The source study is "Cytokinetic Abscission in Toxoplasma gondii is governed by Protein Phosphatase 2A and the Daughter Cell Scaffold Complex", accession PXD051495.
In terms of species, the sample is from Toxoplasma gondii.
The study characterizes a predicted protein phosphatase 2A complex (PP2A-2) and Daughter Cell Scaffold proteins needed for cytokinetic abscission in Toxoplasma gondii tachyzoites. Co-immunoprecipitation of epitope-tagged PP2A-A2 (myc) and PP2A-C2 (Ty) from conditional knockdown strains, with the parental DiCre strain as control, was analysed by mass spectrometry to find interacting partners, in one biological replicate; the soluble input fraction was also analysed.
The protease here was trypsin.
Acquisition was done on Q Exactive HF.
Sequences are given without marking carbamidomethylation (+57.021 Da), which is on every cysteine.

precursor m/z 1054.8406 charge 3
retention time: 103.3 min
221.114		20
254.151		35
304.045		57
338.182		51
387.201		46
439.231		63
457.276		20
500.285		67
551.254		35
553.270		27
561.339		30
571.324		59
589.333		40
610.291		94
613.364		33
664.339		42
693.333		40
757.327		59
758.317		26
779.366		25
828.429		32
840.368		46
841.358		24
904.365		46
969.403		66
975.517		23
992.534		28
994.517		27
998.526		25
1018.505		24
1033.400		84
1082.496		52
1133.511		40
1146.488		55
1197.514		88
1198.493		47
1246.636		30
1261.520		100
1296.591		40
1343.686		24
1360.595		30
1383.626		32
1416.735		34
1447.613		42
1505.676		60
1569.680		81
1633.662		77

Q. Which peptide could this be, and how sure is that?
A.
- ASLFGLLSGGTGQGLGIGESVDLEM(ox)M(ox)GNTYR (confidence 0.99)

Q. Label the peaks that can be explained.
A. b3-H2O (254.15), y2 (338.18), y3 (439.23), y4 (553.27), a6 (561.34), b6-H2O (571.32), b6 (589.33), y5 (610.29), y6-CH4SO (693.33), y6 (757.33), y7-CH4SO (840.37), y7 (904.37), y8-CH4SO (969.40), y8 (1033.40), y9-CH4SO (1082.50), y9 (1146.49), y10-CH4SO (1197.51), b14 (1246.64), y10 (1261.52), y11-CH4SO (1296.59), y11 (1360.60), b16 (1416.74), y12 (1447.61), y14-CH4SO (1569.68), y14 (1633.66)

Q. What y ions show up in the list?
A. y2, y3, y4, y5, y6, y7, y8, y9, y10, y11, y12 and y14.

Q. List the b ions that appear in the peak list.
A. b6, b14 and b16.

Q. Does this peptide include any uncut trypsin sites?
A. Count: 0.

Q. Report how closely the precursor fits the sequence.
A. We calculate m/z 1054.8409, so the error is -0.3 ppm.